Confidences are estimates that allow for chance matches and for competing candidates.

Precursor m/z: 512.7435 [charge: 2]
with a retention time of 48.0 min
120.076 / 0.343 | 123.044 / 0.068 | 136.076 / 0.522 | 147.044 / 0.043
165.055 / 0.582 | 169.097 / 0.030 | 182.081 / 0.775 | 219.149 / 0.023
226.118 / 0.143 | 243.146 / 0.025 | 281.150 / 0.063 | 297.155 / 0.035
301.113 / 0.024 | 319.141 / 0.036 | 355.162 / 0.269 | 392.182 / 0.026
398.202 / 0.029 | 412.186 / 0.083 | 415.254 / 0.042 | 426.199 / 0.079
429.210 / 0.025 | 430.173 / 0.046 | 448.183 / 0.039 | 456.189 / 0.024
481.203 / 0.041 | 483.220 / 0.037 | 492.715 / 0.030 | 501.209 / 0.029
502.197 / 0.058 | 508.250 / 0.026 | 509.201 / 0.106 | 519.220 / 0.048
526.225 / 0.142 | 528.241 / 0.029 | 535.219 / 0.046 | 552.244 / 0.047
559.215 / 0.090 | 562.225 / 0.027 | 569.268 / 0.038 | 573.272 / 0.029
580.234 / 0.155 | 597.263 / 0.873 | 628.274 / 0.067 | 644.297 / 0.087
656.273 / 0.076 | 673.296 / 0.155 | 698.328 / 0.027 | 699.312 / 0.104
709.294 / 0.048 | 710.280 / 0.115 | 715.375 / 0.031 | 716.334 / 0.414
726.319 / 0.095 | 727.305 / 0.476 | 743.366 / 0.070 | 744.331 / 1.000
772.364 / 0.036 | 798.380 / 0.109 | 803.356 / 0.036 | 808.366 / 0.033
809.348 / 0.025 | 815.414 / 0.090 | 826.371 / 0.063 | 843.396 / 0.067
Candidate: APQEGNFVY (confident)
Elemental formula: C47H65N11O15
Share of listed intensity explained: 66%
Backbone bonds with an ion: 7 of 8
Organism: Homo sapiens
Measured neutral mass: 1023.472 Da
Peak labels:
| m/z | ion |
|---|---|
| 182.08 | y1 |
| 281.15 | y2 |
| 169.10 | b2 |
| 297.16 | b3 |
| 426.20 | b4 |
| 483.22 | b5 |
| 597.26 | b6 |
| 744.33 | b7 |
| 843.40 | b8 |
| 580.23 | b6-17 |
| 726.32 | b7-18 |
| 727.31 | b7-17 |
| 826.37 | b8-17 |
| 398.20 | a4 |
| 569.27 | a6 |
| 716.33 | a7 |
| 226.12 | internal PQ |
| 301.11 | internal EGN |
| 319.14 | internal GNF |
| 355.16 | internal PQE |
| 448.18 | internal EGNF |
| 526.23 | internal PQEGN |
| 673.30 | internal PQEGNF |
| 136.08 | imm(Y) |

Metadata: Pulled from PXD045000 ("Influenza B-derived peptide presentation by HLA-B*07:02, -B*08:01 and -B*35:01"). Material from Homo sapiens was analysed. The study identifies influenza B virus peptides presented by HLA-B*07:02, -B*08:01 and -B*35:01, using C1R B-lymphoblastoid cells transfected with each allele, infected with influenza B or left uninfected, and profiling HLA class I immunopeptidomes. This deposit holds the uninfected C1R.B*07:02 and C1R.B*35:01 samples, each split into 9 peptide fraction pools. Cryomilled cell lysis, HLA-I immunoaffinity purification with W6/32, acid elution, RP-HPLC fractionation pooled into 9 pools, iRT peptides spiked; DDA LC-MS/MS on Q Exactive Plus. Experimental condition: strain: C1R.B*35:01; material: B-lymphoblastoid cells; genotype: transfected with HLA-B*35:01; treatment: uninfected; extract: HLA class I peptides immunopurified with W6/32 antibody; fraction: pool 5. No protease was used to prepare these peptides.